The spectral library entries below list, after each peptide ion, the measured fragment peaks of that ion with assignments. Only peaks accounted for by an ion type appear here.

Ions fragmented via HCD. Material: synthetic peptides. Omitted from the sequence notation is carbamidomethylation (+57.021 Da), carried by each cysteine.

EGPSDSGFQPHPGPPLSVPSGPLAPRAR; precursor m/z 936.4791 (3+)
110.071	3 (immonium H)
120.081	3 (immonium F)
155.081	3 (GP internal)
157.097	5 (PS-CO internal)
175.119	5 (y_1)
185.092	3 (PS internal)
207.124	4 (PH-CO internal)
235.119	7 (PH internal)
266.113	4 (b_3-H2O)
282.109	3 (PSD-H2O internal)
300.119	5 (PSD internal)
353.146	3 (b_4-H2O)
390.745	3 (y_7++)
419.257	3 (y_8++)
462.273	3 (PGPPL internal)
468.174	6 (b_5-H2O)
499.311	4 (y_4)
502.787	3 (y_10-NH3++)
511.299	42 (y_10++)
555.205	4 (b_6-H2O)
560.833	4 (y_11++)
604.350	4 (y_12++)
612.226	5 (b_7-H2O)
709.415	3 (y_14++)
749.434	3 (y_15-NH3++)
757.944	16 (y_15++)
759.301	4 (b_8-H2O)
777.307	2 (b_8)
786.456	8 (y_16++)
825.973	2 (y_17-H2O++)
826.472	7 (y_17-NH3++)
834.982	100 (y_17++)
837.505	3 (y_8)
893.467	7 (y_27+++)
903.513	6 (y_18++)
905.356	3 (b_9)
930.480	13 (precursor-H2O+++)
943.524	3 (y_19-NH3++)
952.038	45 (y_19++)
1004.566	9 (y_10-NH3)
1016.068	5 (y_20++)
1021.591	17 (y_10)
1089.599	3 (y_21++)
1118.114	8 (y_22++)
1139.479	6 (b_11)
1153.121	3 (y_23-NH3++)
1161.635	12 (y_23++)
1219.137	5 (y_24++)
1219.639	9 (y_24++ iso1)
1262.664	4 (y_25++)
1263.157	8 (y_25++ iso1)
Confidence in the match: 0.99